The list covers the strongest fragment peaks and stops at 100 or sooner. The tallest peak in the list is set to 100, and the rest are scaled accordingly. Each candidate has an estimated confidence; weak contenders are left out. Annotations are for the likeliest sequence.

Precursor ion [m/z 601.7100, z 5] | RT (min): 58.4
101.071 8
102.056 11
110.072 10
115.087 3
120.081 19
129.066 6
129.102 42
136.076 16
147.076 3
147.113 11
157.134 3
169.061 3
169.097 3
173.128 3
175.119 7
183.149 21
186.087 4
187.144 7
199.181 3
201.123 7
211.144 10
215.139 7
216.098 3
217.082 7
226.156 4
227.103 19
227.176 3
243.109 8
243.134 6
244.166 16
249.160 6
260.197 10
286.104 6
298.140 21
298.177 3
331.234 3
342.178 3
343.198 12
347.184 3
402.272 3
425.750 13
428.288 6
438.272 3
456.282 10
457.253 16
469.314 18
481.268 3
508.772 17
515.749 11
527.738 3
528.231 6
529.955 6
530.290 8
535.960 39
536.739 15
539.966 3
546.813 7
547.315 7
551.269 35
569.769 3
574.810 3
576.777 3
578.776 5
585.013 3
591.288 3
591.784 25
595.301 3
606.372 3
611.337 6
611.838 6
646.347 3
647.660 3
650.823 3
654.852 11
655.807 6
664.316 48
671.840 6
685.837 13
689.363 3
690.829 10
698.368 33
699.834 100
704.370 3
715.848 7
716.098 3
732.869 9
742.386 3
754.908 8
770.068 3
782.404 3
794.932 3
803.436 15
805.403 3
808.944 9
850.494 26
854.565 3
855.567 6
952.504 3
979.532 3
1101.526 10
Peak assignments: y1 (147.113) | y2 (244.166) | y4 (469.314) | y5 (606.372) | y7 (850.494) | y7^2+ (425.750) | y8 (979.532) | y9^2+ (546.813) | y10^2+ (611.337) | y11^2+ (654.852) | y12^2+ (698.368) | y13^2+ (754.908) | y14^2+ (803.436) | y14^3+ (535.960) | b9^2+ (515.749) | b10 (1101.526) | b10^2+ (551.269) | b12^2+ (664.316) | b13^2+ (699.834) | y1-H2O (129.102) | y2-H2O (226.156) | y8-H2O^2+ (481.268) | y12-H2O^2+ (689.363) | b12-NH3^2+ (655.807) | b13-H2O^2+ (690.829) | internal AP (169.097) | internal LS-CO (173.128) | internal PL-CO (183.149) | internal LS (201.123) | internal PL (211.144) | internal EL-CO (215.139) | internal SQ (216.098) | internal SE (217.082) | internal PE (227.103) | internal EL (243.134) | internal EAP (298.140) | internal PLS (298.177) | immonium Q (101.071) | immonium E (102.056) | immonium H (110.072) | immonium F (120.081) | y9^2+ M+1 (547.315) | y10^2+ M+1 (611.838)
Proposed sequence: KTRQDGSQEAPEAPLSSELEPFHPKPK with an M+1 precursor (high, 90%)
Molecular formula: C131H207N37O44
Monoisotopic mass: 3002.5098 Da
Matched intensity: 66%
Bonds covered: 15 of 26
Source protein: Mediator of DNA damage checkpoint protein 1 (MDC1, Q14676)
Protein positions: 1080-1106

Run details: Source species: Homo sapiens. Sample conditions: strain: K562; material: nuclear fraction; extract: total protein; method: nanoLC-MS/MS Q Exactive Plus, data-dependent; fraction: unfractionated. The proteins underwent trypsin digestion. Which fragmentation method? HCD.